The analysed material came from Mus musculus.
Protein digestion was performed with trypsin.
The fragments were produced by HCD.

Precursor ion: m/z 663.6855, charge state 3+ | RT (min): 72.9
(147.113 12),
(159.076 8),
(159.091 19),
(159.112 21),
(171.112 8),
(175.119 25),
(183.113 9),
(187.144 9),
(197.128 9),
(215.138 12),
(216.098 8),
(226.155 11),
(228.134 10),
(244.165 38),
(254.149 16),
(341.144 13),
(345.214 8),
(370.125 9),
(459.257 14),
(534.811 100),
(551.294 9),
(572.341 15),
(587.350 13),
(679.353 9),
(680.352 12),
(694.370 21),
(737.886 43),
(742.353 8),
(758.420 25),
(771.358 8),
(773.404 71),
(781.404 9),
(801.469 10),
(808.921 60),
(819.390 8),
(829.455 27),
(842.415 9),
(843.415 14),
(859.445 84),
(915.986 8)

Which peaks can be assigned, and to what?
175.119 y(1)
587.350 y(5)
534.811 y(9) 2+
694.370 y(12) 2+
737.886 y(13) 2+
773.404 y(14) 2+
808.921 y(15) 2+
859.445 y(16) 2+
915.986 y(17) 2+
159.076 b(2)
254.149 b(3)-H2O
842.415 b(17)-H2O 2+
244.165 a(3)
187.144 int(TI-CO)
197.128 int(TI-H2O)
215.138 int(TI)
216.098 int(ASG)

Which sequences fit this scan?
GTITAASGFDPLRDAEVLR
Assignment confidence: 99%

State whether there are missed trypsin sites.
Count: 1. Location: after R13.